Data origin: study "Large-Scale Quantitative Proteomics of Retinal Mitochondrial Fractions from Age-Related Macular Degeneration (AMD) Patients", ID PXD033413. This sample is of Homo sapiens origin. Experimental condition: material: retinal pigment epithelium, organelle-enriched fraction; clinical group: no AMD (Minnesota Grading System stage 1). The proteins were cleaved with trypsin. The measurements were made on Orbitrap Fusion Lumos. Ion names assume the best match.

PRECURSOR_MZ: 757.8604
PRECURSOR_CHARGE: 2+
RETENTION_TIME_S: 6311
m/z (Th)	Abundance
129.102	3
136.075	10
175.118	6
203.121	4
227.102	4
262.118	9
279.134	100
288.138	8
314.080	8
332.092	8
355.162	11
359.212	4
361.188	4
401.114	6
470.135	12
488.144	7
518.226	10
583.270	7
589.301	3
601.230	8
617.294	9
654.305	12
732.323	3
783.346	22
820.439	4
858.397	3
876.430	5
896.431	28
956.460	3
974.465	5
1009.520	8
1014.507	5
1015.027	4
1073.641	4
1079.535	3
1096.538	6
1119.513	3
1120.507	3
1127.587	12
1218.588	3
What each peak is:
- imm. Y, 136.075
- b2, 262.118
- y2, 279.134
- internal-PEQ, 355.162
- b3, 361.188
- internal-PEQY, 518.226
- internal-PEQYV, 617.294
- b9-H2O, 956.460
- b9, 974.465
- b10-H2O, 1119.513
- b10-NH3, 1120.507
- b11-H2O, 1218.588
Leading candidate: FNVTGTPEQYVPY
Posterior probability: 0.75
Measured neutral mass: 1513.706 Da